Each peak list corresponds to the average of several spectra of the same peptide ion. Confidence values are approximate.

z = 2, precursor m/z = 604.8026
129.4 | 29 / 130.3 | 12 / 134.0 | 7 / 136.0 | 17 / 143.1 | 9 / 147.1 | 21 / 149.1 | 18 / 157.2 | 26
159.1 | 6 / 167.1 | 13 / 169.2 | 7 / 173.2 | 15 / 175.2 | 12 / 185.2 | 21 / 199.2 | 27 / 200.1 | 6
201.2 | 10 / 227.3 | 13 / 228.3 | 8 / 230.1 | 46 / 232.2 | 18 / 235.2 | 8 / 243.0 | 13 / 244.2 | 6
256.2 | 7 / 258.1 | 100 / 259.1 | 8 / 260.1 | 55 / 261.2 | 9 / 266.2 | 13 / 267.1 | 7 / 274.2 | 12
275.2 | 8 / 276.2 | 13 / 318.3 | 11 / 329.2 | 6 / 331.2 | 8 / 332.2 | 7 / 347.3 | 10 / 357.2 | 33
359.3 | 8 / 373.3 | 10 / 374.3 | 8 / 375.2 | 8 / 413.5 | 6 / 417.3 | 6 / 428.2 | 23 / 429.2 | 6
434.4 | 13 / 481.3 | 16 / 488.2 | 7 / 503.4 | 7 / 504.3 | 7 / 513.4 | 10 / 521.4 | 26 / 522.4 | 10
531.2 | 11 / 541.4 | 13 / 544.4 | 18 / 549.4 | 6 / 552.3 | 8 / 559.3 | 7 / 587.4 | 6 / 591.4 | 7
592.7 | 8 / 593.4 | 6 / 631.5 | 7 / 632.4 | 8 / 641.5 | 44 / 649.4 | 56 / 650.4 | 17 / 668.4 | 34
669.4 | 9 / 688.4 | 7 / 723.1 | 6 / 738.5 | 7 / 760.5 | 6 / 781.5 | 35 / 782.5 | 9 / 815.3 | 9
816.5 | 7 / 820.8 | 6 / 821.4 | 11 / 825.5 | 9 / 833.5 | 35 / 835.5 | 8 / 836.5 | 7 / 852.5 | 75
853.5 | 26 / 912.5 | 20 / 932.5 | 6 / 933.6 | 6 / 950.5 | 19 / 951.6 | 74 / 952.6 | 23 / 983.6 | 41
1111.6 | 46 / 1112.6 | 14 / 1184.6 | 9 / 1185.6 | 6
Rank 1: PC(+57.02)VALFSSAEK (0.99)
Modified residues: carbamidomethylation on C2
Chemical formula: C53H85N13O17S
Calculated monoisotopic mass: 1207.5907 Da
Bond coverage: 10 of 10
Ions assigned: 147.1 = y1, 276.2 = y2, 347.3 = y3, 434.4 = y4, 521.4 = y5, 668.4 = y6, 781.5 = y7, 852.5 = y8, 951.6 = y9, 1111.6 = y10, 258.1 = b2, 357.2 = b3, 428.2 = b4, 541.4 = b5, 688.4 = b6, 417.3 = y4-17, 503.4 = y5-18, 504.3 = y5-17, 835.5 = y8-17, 230.1 = a2, 513.4 = a5, 429.2 = b4 M+1, 522.4 = y5 M+1, 669.4 = y6 M+1, 782.5 = y7 M+1, 853.5 = y8 M+1, 952.6 = y9 M+1, 1112.6 = y10 M+1

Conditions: The analysed material came from Zea mays. Fragmentation technique: HCD. Expect fragment mass errors of up to 0.5 m/z.